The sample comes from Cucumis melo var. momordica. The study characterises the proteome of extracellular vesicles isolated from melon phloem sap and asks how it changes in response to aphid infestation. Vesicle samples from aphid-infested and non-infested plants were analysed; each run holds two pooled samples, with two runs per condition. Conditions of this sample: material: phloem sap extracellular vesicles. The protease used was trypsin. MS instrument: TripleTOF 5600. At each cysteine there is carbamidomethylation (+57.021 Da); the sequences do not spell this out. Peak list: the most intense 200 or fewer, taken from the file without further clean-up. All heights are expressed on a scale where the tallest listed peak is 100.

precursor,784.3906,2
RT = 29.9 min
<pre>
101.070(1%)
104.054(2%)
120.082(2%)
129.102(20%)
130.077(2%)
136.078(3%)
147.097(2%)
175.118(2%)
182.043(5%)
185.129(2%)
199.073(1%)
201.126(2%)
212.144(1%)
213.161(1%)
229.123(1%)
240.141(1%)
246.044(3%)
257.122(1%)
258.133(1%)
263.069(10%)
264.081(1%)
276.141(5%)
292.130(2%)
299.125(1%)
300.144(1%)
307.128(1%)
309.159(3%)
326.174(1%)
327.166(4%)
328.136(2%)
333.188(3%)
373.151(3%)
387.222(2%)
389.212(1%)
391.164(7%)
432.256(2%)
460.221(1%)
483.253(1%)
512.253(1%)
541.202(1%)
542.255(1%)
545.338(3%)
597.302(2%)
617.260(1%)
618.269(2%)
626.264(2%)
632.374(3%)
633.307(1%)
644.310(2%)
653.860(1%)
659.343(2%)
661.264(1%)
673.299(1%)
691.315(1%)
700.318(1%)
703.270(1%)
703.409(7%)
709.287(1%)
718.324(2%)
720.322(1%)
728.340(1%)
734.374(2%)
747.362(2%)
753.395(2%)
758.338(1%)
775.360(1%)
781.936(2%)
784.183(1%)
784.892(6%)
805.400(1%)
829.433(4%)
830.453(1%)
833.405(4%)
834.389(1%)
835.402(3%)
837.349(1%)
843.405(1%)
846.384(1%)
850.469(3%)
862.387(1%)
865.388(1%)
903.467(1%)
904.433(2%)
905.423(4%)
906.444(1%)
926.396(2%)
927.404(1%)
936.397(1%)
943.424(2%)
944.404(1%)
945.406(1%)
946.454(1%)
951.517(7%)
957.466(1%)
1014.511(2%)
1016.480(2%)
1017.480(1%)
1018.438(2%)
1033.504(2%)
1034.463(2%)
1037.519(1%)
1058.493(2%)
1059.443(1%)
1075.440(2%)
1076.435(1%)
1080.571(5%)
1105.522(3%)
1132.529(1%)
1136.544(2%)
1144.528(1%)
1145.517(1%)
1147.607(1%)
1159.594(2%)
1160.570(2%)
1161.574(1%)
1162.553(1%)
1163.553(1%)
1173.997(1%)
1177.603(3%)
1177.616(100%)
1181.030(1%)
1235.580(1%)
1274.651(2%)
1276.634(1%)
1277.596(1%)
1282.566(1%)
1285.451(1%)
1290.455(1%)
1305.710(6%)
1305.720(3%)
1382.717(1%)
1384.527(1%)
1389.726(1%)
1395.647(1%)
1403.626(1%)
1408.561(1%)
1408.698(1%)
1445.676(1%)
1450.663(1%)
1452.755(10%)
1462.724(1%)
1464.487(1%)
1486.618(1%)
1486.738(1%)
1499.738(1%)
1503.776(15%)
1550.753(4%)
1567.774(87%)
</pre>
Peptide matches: {"DM(ox)KPETFASLVSAR": "secure, 99%"}
Formula: C67H110N18O23S
Precursor error: -2.9 ppm
Explained intensity: 55%
Cleavages seen: 12 of 13
Precursor neutral mass: 1566.767 Da
Residues the ladder does not order: S12-A13
Identified fragments: 1177.616 = y11, 1567.774 = precursor, 263.069 = b2, 1452.755 = y13, 391.164 = b3, 951.517 = y9, 703.409 = y7, 1080.571 = y10, 327.166 = b3-CH4SO, 373.151 = b3-H2O, 850.469 = y8, 632.374 = y6, 333.188 = y3, 545.338 = y5, 1305.720 = y12, 1159.594 = y11-H2O, 387.222 = internal-SLVS, 1136.544 = b10, 120.082 = imm(F), 104.054 = imm(M), 175.118 = y1, 432.256 = y4, 617.260 = b5, 936.397 = b8, 1235.580 = b11, 865.388 = b7, 199.073 = b2-CH4SO